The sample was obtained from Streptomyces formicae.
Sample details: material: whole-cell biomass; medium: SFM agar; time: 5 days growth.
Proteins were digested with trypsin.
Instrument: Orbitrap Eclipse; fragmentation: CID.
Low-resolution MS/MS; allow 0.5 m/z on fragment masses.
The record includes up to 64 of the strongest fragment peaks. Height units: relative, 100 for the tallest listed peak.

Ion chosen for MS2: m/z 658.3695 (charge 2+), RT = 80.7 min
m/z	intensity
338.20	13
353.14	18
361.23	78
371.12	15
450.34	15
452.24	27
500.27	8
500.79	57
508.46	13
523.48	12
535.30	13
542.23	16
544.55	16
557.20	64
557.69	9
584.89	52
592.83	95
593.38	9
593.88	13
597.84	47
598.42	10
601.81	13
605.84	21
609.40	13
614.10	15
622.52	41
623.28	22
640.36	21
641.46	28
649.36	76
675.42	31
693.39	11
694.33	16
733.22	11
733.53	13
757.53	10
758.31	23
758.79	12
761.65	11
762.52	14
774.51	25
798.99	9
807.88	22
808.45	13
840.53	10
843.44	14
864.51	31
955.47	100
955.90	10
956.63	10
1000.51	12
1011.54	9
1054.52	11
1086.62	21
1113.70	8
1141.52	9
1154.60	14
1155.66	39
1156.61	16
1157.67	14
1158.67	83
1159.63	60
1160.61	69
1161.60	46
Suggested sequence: (+304.21)-FAVAFDVSR (confidence 99%)
Chemical formula: C55[13C]7H95N13[15N]2O16
Calculated mass: 1314.7257 Da
Precursor error: -0.9 ppm
Matched intensity: 28%
Cleavages seen: 7 of 8
From protein: DNA polymerase I (polA, A0ABY3WS99)
Taxon: Streptomyces formicae
Order not fixed by the main ion series: A2-V3
Peak labels: y3 = 361.23 | b1 = 452.24 | b3 = 622.52 | y5 = 623.28 | precursor-H2O 2+ = 649.36 | b4-H2O = 675.42 | b4 = 693.39 | y6 = 694.33 | b5 = 840.53 | y8 = 864.51 | b6 = 955.47 | b7 = 1054.52 | b8 = 1141.52